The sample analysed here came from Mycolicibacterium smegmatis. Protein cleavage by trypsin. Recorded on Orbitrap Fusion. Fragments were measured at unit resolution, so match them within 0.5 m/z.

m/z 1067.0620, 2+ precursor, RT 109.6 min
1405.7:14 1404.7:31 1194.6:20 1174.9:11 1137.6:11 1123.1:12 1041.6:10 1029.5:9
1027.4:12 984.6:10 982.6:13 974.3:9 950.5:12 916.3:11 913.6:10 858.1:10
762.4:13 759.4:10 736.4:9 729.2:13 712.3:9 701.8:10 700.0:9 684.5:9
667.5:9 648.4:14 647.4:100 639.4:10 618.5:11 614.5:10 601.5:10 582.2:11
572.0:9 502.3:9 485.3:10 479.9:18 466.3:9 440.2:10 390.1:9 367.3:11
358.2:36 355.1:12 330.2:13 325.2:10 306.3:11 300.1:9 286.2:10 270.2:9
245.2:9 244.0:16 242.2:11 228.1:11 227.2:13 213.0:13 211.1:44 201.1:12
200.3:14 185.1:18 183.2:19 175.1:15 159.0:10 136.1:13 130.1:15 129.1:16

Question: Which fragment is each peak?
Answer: 175.1 [y_1 +R], 647.4 [y_5], 762.4 [y_6 +D], 1137.6 [y_9 +VLY], 1194.6 [y_10 +G], 1404.7 [y_12 +PI], 244.0 [b_2 +WG], 582.2 [b_5 +QPL], 355.1 [b_3-NH3], 712.3 [b_6-NH3], 136.1 [immonium Y], 648.4 [y_5 13C], 1405.7 [y_12 13C]

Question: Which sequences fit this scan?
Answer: WGQPLFPIGVLYDPFVER
P(correct): 99%

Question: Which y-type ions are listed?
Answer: y1, y5, y6, y9, y10 and y12.

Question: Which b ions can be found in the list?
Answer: b2 and b5.

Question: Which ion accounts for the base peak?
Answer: The ion y_5 gives the peak at m/z 647.4; it corresponds to the last 5 residues (PFVER), charge 1+.

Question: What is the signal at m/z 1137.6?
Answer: The signal at m/z 1137.6 corresponds to y_9, namely the last 9 residues (VLYDPFVER), charge 1+.